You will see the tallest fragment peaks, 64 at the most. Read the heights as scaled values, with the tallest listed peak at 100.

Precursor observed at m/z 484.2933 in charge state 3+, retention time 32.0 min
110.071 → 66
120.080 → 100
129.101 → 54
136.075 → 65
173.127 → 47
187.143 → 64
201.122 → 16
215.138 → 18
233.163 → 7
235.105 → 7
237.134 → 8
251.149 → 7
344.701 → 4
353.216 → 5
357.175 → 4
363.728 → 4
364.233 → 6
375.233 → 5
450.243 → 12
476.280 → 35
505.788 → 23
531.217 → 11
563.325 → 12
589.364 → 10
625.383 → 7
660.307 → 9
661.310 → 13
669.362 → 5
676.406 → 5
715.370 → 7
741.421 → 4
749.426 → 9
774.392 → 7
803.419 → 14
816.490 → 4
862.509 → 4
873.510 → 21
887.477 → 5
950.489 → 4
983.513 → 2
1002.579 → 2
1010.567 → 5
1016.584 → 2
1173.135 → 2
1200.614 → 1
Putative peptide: TLLLHGNIITSLR
Match confidence: secure
Alternatives: nothing close
Modifications: none
Formula: C65H115N19O18
Precursor mass error: -6.0 ppm
Bonds covered: 8 of 12
Protein: Centrosomal protein of 97 kDa (CEP97, Q8IW35)
Organism: Homo sapiens
What each peak is: H immonium 110.071, a2 187.143, b2 215.138, internal-LLH 364.233, y3 375.233, y4 476.280, y9^2 505.788, y5 589.364, b7 749.426, y7 816.490, b8 862.509, y8 873.510, y9 1010.567

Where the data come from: Organism of origin: Homo sapiens. Peptides were generated by digestion with trypsin. Which fragmentation method? HCD.